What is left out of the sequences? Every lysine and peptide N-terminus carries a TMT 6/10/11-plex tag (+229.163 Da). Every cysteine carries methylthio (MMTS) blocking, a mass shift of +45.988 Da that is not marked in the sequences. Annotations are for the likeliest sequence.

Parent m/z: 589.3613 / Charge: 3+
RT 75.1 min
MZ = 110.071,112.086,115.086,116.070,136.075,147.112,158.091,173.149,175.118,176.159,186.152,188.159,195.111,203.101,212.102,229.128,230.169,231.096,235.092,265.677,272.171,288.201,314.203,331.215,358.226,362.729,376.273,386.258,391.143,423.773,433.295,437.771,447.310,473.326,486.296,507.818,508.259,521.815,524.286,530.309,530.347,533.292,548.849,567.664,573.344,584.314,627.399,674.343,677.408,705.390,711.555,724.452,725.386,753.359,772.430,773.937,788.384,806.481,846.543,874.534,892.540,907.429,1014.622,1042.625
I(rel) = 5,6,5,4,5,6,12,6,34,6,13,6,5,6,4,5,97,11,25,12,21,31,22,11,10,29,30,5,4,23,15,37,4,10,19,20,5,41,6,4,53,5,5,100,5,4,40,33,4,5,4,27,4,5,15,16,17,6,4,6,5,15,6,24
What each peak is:
230.169	tag ion
530.347	y3
521.815	b6++
627.399	y4
437.771	b4++
376.273	y1
362.729	y5++
724.452	y5
1042.625	b6
314.203	y4++
486.296	b5++
433.295	y2
265.677	y3++
331.215	b1
1014.622	a6
874.534	b4
892.540	y7
846.543	a4
Top hit: TKGEPAPPPGK, very strong
Precursor error: -4.9 ppm; Explained intensity: 46%; Bond coverage: 8 of 10; Measured neutral mass: 1765.062 Da; Order not fixed by the main ion series: K2-E4

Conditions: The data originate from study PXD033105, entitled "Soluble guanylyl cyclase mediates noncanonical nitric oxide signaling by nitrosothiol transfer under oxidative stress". Species in the dataset: Mus musculus and Rattus norvegicus. The study asks how soluble guanylyl cyclase (GC1) alpha subunit transfers nitrosothiols to other proteins (transnitrosation) under oxidative stress, including to oxidized thioredoxin 1 and RhoA. Cysteine S-nitrosation targets were identified by TMT-labelled quantitative proteomics with biotin-switch enrichment of modified peptides. Digestion was done with trypsin. MS/MS acquired on Q Exactive HF.